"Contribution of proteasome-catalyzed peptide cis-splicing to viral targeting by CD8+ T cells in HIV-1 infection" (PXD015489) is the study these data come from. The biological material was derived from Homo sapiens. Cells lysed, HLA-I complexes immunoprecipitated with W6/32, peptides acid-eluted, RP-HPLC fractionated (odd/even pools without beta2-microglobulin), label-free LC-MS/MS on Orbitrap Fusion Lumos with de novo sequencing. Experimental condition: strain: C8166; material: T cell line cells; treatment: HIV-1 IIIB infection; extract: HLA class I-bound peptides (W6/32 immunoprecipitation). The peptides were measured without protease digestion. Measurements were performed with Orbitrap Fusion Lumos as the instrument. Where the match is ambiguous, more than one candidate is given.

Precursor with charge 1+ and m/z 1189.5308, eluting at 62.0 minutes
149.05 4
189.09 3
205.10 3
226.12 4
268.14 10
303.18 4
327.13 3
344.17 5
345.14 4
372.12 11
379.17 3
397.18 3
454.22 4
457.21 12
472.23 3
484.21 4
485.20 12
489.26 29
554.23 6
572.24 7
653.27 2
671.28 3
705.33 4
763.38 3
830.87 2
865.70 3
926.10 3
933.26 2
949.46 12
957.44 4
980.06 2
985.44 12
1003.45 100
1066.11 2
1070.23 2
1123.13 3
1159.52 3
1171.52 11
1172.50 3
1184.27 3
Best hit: [Gln->pyro-Glu]-QEMISEQRW (99%)
Modifications: cyclisation to pyroglutamate on the N-terminus; Molecular formula: C51H76N14O17S; Precursor mass error: +0.1 ppm; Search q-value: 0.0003; Protein: E3 ubiquitin-protein ligase LRSAM1 (LRSAM1, Q6UWE0); Position in protein: 501-509; Species: Homo sapiens; Measured neutral mass: 1188.524 Da
Annotated peaks: 205.10 is y1, 489.26 is y3, 705.33 is y5, 949.46 is y7, 372.12 is b3, 485.20 is b4, 572.24 is b5, 985.44 is b8, 554.23 is b5-H2O, 457.21 is a4, 957.44 is a8, 1171.52 is precursor-H2O, 1172.50 is precursor-NH3, 327.13 is int. SEQ-H2O, 345.14 is int. SEQ